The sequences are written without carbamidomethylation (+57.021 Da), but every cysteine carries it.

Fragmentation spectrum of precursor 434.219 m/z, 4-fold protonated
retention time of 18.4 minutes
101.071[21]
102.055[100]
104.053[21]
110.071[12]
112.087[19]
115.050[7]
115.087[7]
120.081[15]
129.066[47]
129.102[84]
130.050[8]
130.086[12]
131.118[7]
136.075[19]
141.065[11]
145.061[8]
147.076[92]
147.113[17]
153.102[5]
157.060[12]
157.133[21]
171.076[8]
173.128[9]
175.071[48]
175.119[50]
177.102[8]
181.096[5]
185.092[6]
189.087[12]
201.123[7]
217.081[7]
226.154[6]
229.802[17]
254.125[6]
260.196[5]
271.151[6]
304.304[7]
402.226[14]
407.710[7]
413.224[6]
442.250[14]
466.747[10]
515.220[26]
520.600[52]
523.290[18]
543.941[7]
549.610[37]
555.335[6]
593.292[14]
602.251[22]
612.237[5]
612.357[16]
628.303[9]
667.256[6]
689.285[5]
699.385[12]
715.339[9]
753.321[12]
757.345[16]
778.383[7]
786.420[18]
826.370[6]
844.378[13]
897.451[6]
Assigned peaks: 175.119 y(1) +R | 402.226 y(7)^2 | 466.747 y(8)^2 +E | 523.290 y(9)^2 +L | 520.600 y(14)^3 | 549.610 y(15)^3 +S | 175.071 b(2) +SS | 689.285 b(7) | 442.250 y(3)-NH3 | 555.335 y(4)-NH3 | 612.357 y(5)-NH3 | 699.385 y(6)-NH3 | 786.420 y(7)-NH3 | 157.060 b(2)-H2O | 147.076 a(2) | 271.151 internal GGR | 101.071 immonium Q | 102.055 immonium E | 112.087 immonium R-NH3
Likeliest peptide: SSGGREDLESSGLQRR
ID confidence: 0.90
PTMs: none; Molecular formula: C67H116N26O28; Theoretical neutral mass: 1732.8452 Da; Protein: Jupiter microtubule associated homolog 1 (JPT1, Q9UK76); Protein positions: 70-85; Organism: Homo sapiens; Neutral mass: 1732.847 Da; Stretches of unproven order: G3-D7, S10-R15

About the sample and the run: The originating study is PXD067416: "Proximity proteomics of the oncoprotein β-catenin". The sample was obtained from Homo sapiens. Recorded for this sample: strain: HEK293T; material: cells, streptavidin pull-down of biotinylated proteins; treatment: biotin; dose: 500 µM biotin; time: 3 h biotin labelling; medium: DMEM with 10% fetal bovine serum. Digestion enzyme: trypsin. Data were collected with HCD fragmentation on LTQ Orbitrap Velos.